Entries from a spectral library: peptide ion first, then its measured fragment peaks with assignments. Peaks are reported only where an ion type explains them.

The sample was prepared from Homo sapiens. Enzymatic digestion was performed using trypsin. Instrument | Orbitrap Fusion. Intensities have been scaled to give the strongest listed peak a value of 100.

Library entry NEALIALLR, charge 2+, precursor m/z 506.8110
175.120 (28) (y1)
185.129 (4) (internal-AL)
199.181 (12) (internal-LI-CO)
216.099 (36) (a2)
226.083 (20) (b2-H2O)
227.067 (6) (b2-NH3)
227.176 (6) (internal-LI)
244.094 (69) (b2)
271.178 (6) (y2-NH3)
288.205 (9) (y2)
297.121 (4) (b3-H2O)
298.105 (10) (b3-NH3)
298.215 (7) (internal-ALI)
315.132 (58) (b3)
369.251 (4) (internal-ALIA)
384.263 (3) (y3-NH3)
401.290 (16) (y3)
411.189 (4) (b4-NH3)
411.302 (3) (internal-LIAL)
428.217 (7) (b4)
472.327 (59) (y4)
585.412 (82) (y5)
698.496 (65) (y6)
769.533 (100) (y7)
898.576 (3) (y8)
Chance of being right: 99%

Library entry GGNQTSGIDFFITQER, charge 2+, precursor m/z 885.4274
120.082 (14) (immonium F)
175.119 (25) (y1)
229.095 (23) (b3)
304.165 (22) (y2)
432.220 (25) (y3)
533.274 (64) (y4)
646.356 (31) (y5)
793.418 (43) (y6)
940.494 (34) (y7)
1055.519 (100) (y8)
1168.577 (24) (y9)
1225.623 (32) (y10)
1312.643 (48) (y11)
1313.653 (51) (y11+i)
Chance of being right: 99%

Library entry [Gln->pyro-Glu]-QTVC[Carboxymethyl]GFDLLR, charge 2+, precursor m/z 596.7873
120.081 (24) (immonium F)
175.119 (32) (y1)
294.146 (31) (b3-H2O)
401.284 (25) (y3)
516.320 (63) (y4)
720.408 (100) (y6)
881.428 (74) (y7)
Chance of being right: 99%

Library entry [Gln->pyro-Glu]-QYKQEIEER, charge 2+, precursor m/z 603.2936
136.076 (17) (immonium Y)
175.119 (33) (y1)
215.140 (11) (internal-EI-CO)
243.137 (10) (internal-EI)
247.109 (9) (a2)
304.163 (45) (y2)
433.207 (29) (y3)
466.257 (15) (y7(2+))
513.247 (23) (b4-H2O)
514.233 (20) (b4-NH3)
531.263 (20) (b4)
546.292 (50) (y4)
594.283 (21) (precursor-H2O(2+))
594.786 (42) (precursor-NH3(2+))
657.320 (17) (y5-H2O)
660.310 (12) (b5)
675.336 (100) (y5)
785.393 (13) (y6-H2O)
786.369 (36) (y6-NH3)
803.395 (86) (y6)
931.487 (10) (y7)
Chance of being right: 99%

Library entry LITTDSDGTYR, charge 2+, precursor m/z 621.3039
136.075 (7) (immonium Y)
175.119 (17) (y1)
199.181 (78) (a2)
227.176 (25) (b2)
496.257 (20) (y4)
698.314 (23) (y6)
813.342 (23) (y7)
914.393 (27) (y8)
1015.436 (100) (y9)
Chance of being right: 99%